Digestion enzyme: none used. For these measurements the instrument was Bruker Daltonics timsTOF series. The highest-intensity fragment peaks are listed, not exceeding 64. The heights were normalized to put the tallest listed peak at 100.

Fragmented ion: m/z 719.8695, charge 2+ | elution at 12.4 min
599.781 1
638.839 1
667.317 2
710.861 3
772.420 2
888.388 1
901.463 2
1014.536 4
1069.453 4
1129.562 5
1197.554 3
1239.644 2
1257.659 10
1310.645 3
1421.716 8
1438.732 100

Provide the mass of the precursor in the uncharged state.
It comes to 1437.724 Da, via (m/z − 1.00728) × 2.

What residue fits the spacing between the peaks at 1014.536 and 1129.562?
Measured gap 115.026 versus residue mass 115.027: a match to aspartate (D).

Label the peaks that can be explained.
| m/z | ion |
|---|---|
| 667.317 | y5 |
| 1069.453 | y9 |
| 1197.554 | y10 +K |
| 1310.645 | y11 +L |
| 772.420 | b7 |
| 901.463 | b8 +E |
| 1014.536 | b9 +L |
| 1129.562 | b10 +D |
| 1257.659 | b11 +K |
| 1239.644 | b11-H2O |
| 710.861 | precursor-H2O^2 |
| 1438.732 | precursor |

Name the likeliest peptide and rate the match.
KLKGTEDELDKY
ID confidence: 0.95

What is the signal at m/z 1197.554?
m/z 1197.554 is due to y10, that is, the last 10 residues (KGTEDELDKY), charge 1+.

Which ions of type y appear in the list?
y5, y9, y10 and y11.

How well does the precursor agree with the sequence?
Calculated m/z: 719.8748; error: -7.4 ppm.